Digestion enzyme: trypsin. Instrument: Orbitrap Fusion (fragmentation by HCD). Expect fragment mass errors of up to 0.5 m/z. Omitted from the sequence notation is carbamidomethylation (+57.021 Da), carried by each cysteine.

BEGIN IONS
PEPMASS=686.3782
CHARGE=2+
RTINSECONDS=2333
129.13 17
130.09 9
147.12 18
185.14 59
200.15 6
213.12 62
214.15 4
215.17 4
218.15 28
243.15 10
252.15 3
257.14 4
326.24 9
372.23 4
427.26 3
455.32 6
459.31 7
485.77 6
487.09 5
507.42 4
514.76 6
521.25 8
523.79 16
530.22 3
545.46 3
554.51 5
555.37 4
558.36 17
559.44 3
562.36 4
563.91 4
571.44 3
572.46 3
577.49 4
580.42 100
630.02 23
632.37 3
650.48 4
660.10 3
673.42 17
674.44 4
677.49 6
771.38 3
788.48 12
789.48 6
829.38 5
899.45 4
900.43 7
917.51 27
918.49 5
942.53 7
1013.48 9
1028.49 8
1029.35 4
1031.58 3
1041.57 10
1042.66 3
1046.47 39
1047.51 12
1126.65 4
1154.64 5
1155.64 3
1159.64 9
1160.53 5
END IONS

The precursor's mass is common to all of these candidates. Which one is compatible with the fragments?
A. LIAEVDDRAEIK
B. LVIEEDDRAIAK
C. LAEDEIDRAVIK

Best fit: B

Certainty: 0.99
Peak identities: 129.13 -> y1-H2O, 147.12 -> y1, 185.14 -> a2, 200.15 -> y2-H2O, 213.12 -> b2, 218.15 -> y2, 326.24 -> b3, 427.26 -> a4, 455.32 -> b4, 459.31 -> y8^2, 523.79 -> y9^2, 558.36 -> y5, 559.44 -> y5+i, 580.42 -> y10^2, 630.02 -> y11^2, 673.42 -> y6, 674.44 -> y6+i, 677.49 -> parent-H2O^2, 771.38 -> y7-NH3, 788.48 -> y7, 789.48 -> y7+i, 899.45 -> y8-H2O, 900.43 -> y8-NH3, 917.51 -> y8, 918.49 -> y8+i, 942.53 -> a8, 1013.48 -> a9, 1028.49 -> y9-H2O, 1029.35 -> y9-H2O+i, 1041.57 -> b9, 1042.66 -> b9+i, 1046.47 -> y9, 1047.51 -> y9+i, 1126.65 -> a10, 1154.64 -> b10, 1155.64 -> b10+i, 1159.64 -> y10, 1160.53 -> y10+i